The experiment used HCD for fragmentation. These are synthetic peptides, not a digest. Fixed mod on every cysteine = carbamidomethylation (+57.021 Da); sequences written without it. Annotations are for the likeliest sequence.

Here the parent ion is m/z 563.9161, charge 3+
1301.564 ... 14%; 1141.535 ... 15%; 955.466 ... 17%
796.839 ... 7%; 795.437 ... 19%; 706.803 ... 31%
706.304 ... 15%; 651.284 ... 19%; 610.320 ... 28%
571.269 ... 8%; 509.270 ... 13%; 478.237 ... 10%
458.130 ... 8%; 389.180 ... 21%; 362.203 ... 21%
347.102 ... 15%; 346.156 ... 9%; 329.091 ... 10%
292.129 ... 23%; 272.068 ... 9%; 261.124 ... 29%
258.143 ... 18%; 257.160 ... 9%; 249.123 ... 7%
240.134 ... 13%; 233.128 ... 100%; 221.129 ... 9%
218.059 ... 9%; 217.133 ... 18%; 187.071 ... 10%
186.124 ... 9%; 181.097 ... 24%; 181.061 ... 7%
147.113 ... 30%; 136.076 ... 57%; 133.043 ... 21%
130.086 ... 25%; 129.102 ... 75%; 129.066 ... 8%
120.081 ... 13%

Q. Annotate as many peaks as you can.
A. 147.113 = y1, 362.203 = y3, 509.270 = y4, 610.320 = y5, 795.437 = y7, 955.466 = y8, 478.237 = y8++, 1141.535 = y10, 571.269 = y10++, 1301.564 = y11, 651.284 = y11++, 796.839 = y13++, 261.124 = b2, 389.180 = b3, 129.102 = y1-H2O, 130.086 = y1-NH3, 257.160 = y2-H2O, 258.143 = y2-NH3, 706.304 = y12-H2O++, 706.803 = y12-NH3++, 233.128 = a2, 186.124 = GK internal, 187.071 = GE internal, 218.059 = CG internal, 221.129 = TF-CO internal, 249.123 = TF internal, 292.129 = YQ internal, 329.091 = CGE-H2O internal, 346.156 = CGK internal, 347.102 = CGE internal, 120.081 = Imm-F, 133.043 = Imm-C(cam), 136.076 = Imm-Y

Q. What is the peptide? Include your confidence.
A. PYQCGECGKTFSQK (near certain)

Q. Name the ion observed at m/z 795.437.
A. At m/z 795.437 the ion is y7, which denotes the last 7 residues (GKTFSQK), charge 1+.

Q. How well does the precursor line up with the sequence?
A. The computed m/z is 563.9168; the error is therefore -1.3 ppm.